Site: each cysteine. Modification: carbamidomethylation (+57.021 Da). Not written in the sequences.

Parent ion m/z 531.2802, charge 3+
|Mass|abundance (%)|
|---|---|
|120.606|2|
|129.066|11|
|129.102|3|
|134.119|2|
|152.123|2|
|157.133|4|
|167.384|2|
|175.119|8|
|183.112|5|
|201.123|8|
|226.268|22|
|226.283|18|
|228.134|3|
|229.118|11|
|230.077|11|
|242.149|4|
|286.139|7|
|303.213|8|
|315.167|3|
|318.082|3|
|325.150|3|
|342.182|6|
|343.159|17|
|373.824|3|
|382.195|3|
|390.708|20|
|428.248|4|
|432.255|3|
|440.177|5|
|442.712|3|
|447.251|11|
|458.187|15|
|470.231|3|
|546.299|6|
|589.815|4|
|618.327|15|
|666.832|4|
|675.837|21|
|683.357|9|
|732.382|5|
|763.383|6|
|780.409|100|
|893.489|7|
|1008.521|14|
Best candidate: GALDGGLDIPHNEKR
Probability: 99%
Runners-up: none close
PTMs: none; Calculated monoisotopic mass: 1590.8114 Da; Precursor mass error: +4.6 ppm; Bonds covered: 12 of 14; Source protein: Large ribosomal subunit protein uL18 C-terminal eukaryotes domain-containing protein (CHLRE_14g621450v5, A8HP55); Residues the ladder does not order: G1-A2, G6-L7
Peak assignments:
129.066	b2
175.119	y1
201.123	int(LD-CO)
228.134	int(GGL)
229.118	int(LD)
230.077	int(DGG)
242.149	b3
286.139	int(LDG)
303.213	y2
342.182	y5²⁺
343.159	int(LDGG)
382.195	y6-NH3²⁺
390.708	y6²⁺
432.255	y3
447.251	y7²⁺
546.299	y4
589.815	y10²⁺
618.327	y11²⁺
666.832	y12-H2O²⁺
675.837	y12²⁺
683.357	y5
732.382	y13²⁺
763.383	y6-NH3
780.409	y6
893.489	y7
1008.521	y8

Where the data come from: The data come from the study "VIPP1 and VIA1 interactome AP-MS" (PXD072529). Species listed for the study: Synechocystis sp. PCC 6803 and Chlamydomonas reinhardtii. Experimental condition: extract: co-immunoprecipitation eluate, in-gel trypsin digest. The protein sample was treated with trypsin for digestion. For these spectra the fragmentation method was HCD.